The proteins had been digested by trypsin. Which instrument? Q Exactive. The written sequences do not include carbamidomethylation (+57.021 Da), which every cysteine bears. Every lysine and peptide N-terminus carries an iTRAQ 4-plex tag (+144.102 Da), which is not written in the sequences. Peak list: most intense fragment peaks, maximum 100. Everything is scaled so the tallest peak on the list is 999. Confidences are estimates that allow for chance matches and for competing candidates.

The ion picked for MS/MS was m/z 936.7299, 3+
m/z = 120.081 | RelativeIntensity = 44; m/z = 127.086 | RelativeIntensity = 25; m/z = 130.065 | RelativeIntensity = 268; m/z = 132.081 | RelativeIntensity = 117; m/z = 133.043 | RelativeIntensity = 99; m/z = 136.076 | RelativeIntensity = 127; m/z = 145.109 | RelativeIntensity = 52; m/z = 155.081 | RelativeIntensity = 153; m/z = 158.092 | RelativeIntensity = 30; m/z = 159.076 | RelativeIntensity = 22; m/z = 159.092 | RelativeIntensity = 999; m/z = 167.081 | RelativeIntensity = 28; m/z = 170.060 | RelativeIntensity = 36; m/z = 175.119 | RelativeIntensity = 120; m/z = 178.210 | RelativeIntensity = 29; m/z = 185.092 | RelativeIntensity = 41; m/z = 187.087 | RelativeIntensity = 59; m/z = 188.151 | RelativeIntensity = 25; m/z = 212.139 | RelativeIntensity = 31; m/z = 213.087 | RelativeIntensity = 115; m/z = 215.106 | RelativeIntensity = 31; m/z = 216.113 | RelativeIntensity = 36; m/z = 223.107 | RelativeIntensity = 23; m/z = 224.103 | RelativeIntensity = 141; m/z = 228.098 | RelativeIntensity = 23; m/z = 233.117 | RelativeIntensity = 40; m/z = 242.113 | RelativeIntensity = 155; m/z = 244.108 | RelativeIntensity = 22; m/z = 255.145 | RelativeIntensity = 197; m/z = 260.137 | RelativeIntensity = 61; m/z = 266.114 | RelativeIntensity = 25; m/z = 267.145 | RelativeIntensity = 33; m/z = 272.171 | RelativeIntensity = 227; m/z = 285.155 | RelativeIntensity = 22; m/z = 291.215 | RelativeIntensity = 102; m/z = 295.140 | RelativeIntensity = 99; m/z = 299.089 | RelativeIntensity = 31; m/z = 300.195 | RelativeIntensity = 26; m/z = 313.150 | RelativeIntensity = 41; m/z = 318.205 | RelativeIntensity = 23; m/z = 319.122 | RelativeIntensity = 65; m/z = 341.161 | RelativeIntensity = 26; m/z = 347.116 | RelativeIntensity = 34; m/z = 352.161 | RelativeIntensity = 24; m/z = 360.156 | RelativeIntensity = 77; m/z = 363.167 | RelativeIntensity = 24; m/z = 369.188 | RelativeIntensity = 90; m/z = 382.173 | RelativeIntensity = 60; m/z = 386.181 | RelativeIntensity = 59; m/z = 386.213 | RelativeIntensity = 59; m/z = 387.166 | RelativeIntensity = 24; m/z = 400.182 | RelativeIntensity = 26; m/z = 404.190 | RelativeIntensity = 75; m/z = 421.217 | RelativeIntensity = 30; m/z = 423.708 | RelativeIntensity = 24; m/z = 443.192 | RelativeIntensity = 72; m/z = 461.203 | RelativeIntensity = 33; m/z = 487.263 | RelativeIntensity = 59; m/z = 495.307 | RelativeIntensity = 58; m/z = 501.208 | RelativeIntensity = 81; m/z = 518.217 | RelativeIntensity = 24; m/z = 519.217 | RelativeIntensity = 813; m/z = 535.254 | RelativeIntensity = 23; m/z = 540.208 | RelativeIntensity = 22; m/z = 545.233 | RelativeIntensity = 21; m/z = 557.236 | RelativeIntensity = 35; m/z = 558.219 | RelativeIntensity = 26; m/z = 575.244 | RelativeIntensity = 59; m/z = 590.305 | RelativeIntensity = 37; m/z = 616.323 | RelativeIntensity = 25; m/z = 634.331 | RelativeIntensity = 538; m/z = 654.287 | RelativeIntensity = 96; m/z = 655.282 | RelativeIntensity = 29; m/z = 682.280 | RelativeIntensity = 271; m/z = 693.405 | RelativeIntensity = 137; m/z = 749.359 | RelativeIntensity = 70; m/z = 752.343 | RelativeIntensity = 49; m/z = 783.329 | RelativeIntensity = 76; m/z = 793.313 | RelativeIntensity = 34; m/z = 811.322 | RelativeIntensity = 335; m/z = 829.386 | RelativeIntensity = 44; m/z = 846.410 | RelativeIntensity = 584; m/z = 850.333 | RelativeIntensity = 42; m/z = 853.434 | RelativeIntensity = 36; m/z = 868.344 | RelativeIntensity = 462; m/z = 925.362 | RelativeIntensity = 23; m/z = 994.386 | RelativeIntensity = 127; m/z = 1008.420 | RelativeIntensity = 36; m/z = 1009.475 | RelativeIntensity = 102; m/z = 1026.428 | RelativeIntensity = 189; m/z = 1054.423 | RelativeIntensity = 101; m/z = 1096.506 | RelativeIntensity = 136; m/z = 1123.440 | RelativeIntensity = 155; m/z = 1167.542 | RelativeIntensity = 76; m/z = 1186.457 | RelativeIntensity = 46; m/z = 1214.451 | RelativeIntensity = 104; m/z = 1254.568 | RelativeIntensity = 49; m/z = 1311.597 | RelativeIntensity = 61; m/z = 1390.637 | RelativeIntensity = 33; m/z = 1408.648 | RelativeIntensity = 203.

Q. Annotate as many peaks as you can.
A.
mz,ion
159.092,Imm-W
519.217,b4
846.410,y7
634.331,y5
868.344,b7
811.322,b6
682.280,b5
272.171,y2
1408.648,y13
255.145,y2-NH3
1026.428,a8
242.113,PGS internal
155.081,PG internal
224.103,PGS-H2O internal
1096.506,y9
136.076,Imm-Y
175.119,y1
213.087,PD internal
1214.451,b9
1009.475,y8
1054.423,b8
295.140,TNP-H2O internal
133.043,Imm-C(cam)
654.287,a5
369.188,y3-NH3
501.208,b4-H2O
360.156,PDF internal
1167.542,y10
783.329,a6
404.190,b3
749.359,y6
319.122,WC-CO internal
1311.597,y12
260.137,b1
487.263,y4
386.213,y3
575.244,PDFTN internal
386.181,b3-H2O
145.109,tag ion
1254.568,y11
1186.457,a9
120.081,Imm-F
829.386,y7-NH3
850.333,b7-H2O
185.092,PD-CO internal
313.150,TNP internal
216.113,GW-CO internal
793.313,b6-H2O
347.116,WC internal
1390.637,y13-H2O
461.203,PDFT internal
158.092,y1-NH3
400.182,PGSAS internal
341.161,WPG internal
127.086,PG-CO internal
616.323,y5-H2O
363.167,FTN internal
423.708,y7²⁺
159.076,SA internal
244.108,GW internal

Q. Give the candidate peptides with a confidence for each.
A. DGSDYEGWCWPGSASYPDFTNPR (0.99)

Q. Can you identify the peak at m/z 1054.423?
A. m/z 1054.423 is due to b8, that is, the first 8 residues (DGSDYEGW), charge 1+.

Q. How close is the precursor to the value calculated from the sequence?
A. 0.0 ppm, based on a calculated m/z of 936.7299.